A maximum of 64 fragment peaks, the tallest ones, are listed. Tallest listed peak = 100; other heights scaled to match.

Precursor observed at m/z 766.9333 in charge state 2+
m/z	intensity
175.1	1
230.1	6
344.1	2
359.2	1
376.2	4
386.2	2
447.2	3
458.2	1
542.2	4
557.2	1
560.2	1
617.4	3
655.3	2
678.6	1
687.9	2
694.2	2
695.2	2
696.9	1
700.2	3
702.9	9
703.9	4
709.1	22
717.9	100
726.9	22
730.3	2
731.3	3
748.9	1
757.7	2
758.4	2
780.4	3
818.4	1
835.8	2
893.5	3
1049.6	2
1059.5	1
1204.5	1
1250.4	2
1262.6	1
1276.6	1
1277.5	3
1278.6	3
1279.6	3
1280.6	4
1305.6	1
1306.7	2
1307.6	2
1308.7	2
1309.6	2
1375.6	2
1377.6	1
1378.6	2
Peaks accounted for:
| m/z | ion |
|---|---|
| 376.2 | y(1) |
| 447.2 | y(2) |
| 617.4 | y(4) |
| 780.4 | y(5) |
| 893.5 | y(6) |
| 386.2 | b(1) |
| 1049.6 | y(8)-H3PO4 |
| 542.2 | b(3)-H3PO4 |
| 655.3 | b(4)-H3PO4 |
| 818.4 | b(5)-H3PO4 |
| 1059.5 | b(8)-H3PO4 |
| 717.9 | p-H3PO4++ |
Ranked matches:
#1 (+229.16)-RSS(+79.97)LYGIAK(+229.16): possible, 60%
#2 (+229.16)-RS(+79.97)SLYGIAK(+229.16): possible, 40%
Too few site-determining ions to place the modification firmly.
Precursor neutral mass: 1531.852 Da

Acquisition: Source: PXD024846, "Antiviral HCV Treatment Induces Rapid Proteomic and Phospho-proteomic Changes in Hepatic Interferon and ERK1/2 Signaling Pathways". Sample from Homo sapiens. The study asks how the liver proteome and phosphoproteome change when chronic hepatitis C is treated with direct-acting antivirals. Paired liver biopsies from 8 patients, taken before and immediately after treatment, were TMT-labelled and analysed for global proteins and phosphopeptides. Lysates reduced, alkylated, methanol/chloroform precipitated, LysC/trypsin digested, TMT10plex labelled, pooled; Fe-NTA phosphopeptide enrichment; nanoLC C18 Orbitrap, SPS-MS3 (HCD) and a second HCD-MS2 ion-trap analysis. Experimental condition: material: liver biopsy; clinical group: chronic hepatitis C virus infection; treatment: before and after direct-acting antiviral therapy mixed in TMT plex. Tandem mass spectra were obtained on Orbitrap Fusion. Low-resolution MS/MS; allow 0.5 m/z on fragment masses.